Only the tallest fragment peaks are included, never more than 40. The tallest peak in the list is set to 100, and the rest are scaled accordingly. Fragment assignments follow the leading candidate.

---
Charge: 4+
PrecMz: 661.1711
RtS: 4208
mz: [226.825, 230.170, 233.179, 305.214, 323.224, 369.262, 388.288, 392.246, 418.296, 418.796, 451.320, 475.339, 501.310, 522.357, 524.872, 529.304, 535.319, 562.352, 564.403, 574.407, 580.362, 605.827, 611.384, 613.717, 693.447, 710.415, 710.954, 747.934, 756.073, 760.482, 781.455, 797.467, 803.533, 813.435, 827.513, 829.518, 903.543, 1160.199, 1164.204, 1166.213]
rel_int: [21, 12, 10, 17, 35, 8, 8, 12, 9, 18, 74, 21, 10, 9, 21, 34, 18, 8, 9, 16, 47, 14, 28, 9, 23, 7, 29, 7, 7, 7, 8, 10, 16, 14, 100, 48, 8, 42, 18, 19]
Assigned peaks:
- 451.320: y1 +K[TMTpro]
- 564.403: y2 +I
- 803.533: y5 +PAA
- 611.384: y8++ +VYR
- 747.934: y11++ +SAD
- 797.467: y12++ +V
- 903.543: y14++ +LV
- 369.262: b1++ +[TMTpro]-K[TMTpro]
- 418.796: b2++ +V
- 475.339: b3++ +L
- 524.872: b4++ +V
- 574.407: b5++ +V
- 710.954: b8++ +SAD
- 760.482: b9++ +V
- 613.717: b11+++ +YR
- 305.214: cleaved tag
Proposed sequence: [TMTpro]-K[TMTpro]VLVVSADVYRPAAIK[TMTpro]
Match confidence: 99%
Formula: C104[13C]21H212N24[15N]6O30
Monoisotopic mass: 2640.6512 Da
Precursor mass error: +1.5 ppm
Measured neutral mass: 2640.655 Da

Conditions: Peptides were generated by digestion with trypsin. Data acquired on Orbitrap Fusion Lumos.